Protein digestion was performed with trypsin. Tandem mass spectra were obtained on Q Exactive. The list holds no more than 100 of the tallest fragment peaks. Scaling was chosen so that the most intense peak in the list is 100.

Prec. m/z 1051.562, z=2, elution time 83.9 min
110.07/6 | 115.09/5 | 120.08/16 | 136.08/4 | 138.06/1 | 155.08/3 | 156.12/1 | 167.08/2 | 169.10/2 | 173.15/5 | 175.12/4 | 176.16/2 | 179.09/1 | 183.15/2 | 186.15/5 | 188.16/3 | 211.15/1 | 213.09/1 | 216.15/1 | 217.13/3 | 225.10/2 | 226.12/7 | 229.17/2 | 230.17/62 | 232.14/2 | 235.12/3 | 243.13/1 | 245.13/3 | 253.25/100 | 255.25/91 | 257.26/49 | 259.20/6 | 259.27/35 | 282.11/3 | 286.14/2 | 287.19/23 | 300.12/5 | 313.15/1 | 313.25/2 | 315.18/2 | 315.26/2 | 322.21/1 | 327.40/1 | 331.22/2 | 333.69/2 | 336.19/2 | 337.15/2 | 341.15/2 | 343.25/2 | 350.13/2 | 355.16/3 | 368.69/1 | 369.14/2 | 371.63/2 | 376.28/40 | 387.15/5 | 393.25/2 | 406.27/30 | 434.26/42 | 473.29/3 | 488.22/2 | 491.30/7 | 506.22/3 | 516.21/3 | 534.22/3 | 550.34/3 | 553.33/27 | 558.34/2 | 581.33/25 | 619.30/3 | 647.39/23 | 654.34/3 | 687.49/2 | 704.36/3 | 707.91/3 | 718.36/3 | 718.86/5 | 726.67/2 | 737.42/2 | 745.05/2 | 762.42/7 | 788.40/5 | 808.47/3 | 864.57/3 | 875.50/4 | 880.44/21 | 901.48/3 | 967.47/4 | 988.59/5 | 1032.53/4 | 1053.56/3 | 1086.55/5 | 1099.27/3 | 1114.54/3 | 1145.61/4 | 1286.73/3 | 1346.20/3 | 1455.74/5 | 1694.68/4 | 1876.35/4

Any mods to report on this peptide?
Yes. Reportable: a TMT 6/10/11-plex tag on the N-terminus and a TMT 6/10/11-plex tag on K15.

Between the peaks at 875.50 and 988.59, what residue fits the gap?
They sit 113.09 apart, and that matches leucine or isoleucine (L/I) (residue mass 113.08).

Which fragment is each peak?
- y1+ +K[TMT6plex], 376.28
- y2+ +D, 491.30
- y4+ +GV, 647.39
- y5+ +D, 762.42
- y6+ +L, 875.50
- y7+ +L, 988.59
- b1+ +[TMT6plex]-G, 287.19
- b2+ +F, 434.26
- b3+ +F, 581.33
- b6+ +PSD, 880.44
- b7+ +S, 967.47
- b8+ +F, 1114.54
- b11+ +LLD, 1455.74
- y2-H2O+, 473.29
- y11-NH3++, 704.36
- a1+, 259.20
- a2+, 406.27
- a3+, 553.33
- a8+, 1086.55
- int PSD-H2O, 282.11
- int LDG, 286.14
- int PSD, 300.12
- int DSF, 350.13
- int PSDS, 387.15
- int PSDSF, 534.22
- imm(F), 120.08
- whole tag, 230.17

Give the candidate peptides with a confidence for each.
[TMT6plex]-GFFPSDSFLLDGVDK[TMT6plex], probability 0.99

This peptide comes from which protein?
Proline iminopeptidase (KIW84_015630, A0A9D5H0P7, Pisum sativum), residues 312 to 326.

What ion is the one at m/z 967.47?
m/z 967.47 is assigned as b7+, that is, the first 7 residues (GFFPSDS), charge 1+.

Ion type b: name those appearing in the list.
b1, b2, b3, b6, b7, b8 and b11.

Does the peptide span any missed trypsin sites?
None were missed.